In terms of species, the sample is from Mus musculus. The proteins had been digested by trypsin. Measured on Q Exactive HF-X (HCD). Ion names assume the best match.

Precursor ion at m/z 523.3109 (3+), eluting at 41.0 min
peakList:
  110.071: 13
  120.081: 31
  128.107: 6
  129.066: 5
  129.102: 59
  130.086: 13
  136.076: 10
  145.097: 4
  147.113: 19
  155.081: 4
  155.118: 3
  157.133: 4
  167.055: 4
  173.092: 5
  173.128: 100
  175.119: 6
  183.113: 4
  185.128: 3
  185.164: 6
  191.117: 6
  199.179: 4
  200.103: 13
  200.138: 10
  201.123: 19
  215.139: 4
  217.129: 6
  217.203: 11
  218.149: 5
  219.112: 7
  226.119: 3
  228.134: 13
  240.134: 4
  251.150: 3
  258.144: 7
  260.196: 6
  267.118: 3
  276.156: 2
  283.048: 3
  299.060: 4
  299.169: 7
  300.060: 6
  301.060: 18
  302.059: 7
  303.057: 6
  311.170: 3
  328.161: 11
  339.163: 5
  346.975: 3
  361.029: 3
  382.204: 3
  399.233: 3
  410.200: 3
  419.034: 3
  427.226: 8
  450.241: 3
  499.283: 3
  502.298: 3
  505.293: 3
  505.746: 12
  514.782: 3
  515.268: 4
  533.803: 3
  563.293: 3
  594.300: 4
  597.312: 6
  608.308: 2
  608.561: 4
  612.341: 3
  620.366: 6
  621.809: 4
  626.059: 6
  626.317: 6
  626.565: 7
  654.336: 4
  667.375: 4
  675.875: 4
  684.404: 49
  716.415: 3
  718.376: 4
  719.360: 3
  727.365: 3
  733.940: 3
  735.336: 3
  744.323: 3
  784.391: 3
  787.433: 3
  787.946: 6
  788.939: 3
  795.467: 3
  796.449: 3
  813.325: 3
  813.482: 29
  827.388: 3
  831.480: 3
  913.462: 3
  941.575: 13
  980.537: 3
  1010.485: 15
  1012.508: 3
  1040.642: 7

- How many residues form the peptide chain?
  A total of 15 residues.

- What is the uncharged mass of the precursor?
  1566.911 Da, i.e. (m/z − 1.00728) × 3.

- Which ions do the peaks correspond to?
  129.102 = y1-H2O+, 130.086 = y1-NH3+, 147.113 = y1+, 173.128 = a2+, 183.113 = b2-H2O+, 200.103 = internal GAA, 201.123 = b2+, 228.134 = internal VGA, 240.134 = b3-H2O+, 258.144 = b3+, 260.196 = y2+, 299.169 = internal AQV, 311.170 = b4-H2O+, 328.161 = internal GAAQ, 382.204 = b5-H2O+, 502.298 = y4+, 667.375 = internal PTLNQL, 684.404 = y13++, 733.940 = y14++, 795.467 = y7-H2O+, 796.449 = y7-NH3+, 813.482 = y7+, 941.575 = y8+, 1040.642 = y9+

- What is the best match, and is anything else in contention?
  TVGAAQVKPTLNQLK
Est. probability: 99%